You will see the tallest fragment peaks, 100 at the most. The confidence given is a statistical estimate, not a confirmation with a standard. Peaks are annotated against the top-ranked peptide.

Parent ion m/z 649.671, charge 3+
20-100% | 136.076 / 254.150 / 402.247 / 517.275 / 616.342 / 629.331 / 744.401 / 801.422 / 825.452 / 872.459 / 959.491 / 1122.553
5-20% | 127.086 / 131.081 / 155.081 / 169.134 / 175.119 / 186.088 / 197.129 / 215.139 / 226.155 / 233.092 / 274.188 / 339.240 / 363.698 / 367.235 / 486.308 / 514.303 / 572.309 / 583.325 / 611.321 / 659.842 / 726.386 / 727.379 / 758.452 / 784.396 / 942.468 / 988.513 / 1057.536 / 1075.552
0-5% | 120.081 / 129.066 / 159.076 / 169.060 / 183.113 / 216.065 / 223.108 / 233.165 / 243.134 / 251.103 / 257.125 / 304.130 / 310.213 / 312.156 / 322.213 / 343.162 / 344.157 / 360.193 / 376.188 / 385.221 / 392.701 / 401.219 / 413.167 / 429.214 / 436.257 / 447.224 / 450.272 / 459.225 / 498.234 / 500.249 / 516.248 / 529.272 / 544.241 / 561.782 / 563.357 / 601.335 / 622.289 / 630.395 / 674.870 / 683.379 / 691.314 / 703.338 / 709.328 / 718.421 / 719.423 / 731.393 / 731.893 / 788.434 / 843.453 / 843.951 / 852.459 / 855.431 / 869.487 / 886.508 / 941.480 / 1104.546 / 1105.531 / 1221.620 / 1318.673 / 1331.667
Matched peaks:
120.081: imm. F
127.086: a2
129.066: int(AG)
131.081: int(SA-CO)
136.076: imm. Y
155.081: b2
159.076: int(SA)
169.134: int(PV-CO)
175.119: y1
186.088: int(GQ)
197.129: int(PV)
223.108: int(YS-CO)
226.155: a3
233.092: int(YS-H2O)
251.103: int(YS)
254.150: b3
257.125: int(AGQ)
274.188: y2
310.213: int(PVI)
312.156: int(DPV)
339.240: a4
343.162: int(QVD)
344.157: int(SAGQ)
360.193: int(PVY)
363.698: y6-H2O 2+
367.235: b4
376.188: int(IFD)
385.221: y3-NH3
392.701: y7-NH3 2+
401.219: y7 2+
402.247: y3
447.224: int(PVYS)
459.225: int(FDPV)
486.308: a5
500.249: y4-NH3
514.303: b5
517.275: y4
561.782: y10 2+
572.309: int(PVIFD)
601.335: a6
611.321: y11 2+
616.342: y5
629.331: b6
659.842: y12 2+
726.386: b7
727.379: y6-NH3
744.401: y6
784.396: y7-NH3
801.422: y7
825.452: b8
855.431: y8-NH3
872.459: y8
941.480: y9-H2O
942.468: y9-NH3
959.491: y9
988.513: b9
1057.536: b10-H2O
1075.552: b10
1104.546: y10-H2O
1105.531: y10-NH3
1122.553: y10
1221.620: y11
1318.673: y12
1331.667: b13
Possible peptides:
- GPVIFDPVYSAGQVDQVR, confident
PTMs: none
Calculated mass: 1945.9898 Da
Backbone bonds with an ion: 16 of 17
Protein match: Uroporphyrinogen decarboxylase (KIW84_053866, A0A9D4WWA2)
Protein positions: 134-151
Organism: Pisum sativum
Residues whose order the peaks leave open: G1-P2

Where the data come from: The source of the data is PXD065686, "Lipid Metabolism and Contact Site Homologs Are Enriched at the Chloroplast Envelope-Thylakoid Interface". The material is from Lathyrus oleraceus. The sample: material: chloroplast membrane fraction; extract: sucrose gradient membrane fraction, in-gel tryptic digest. Protein digestion was performed with trypsin. MS used: Orbitrap Eclipse.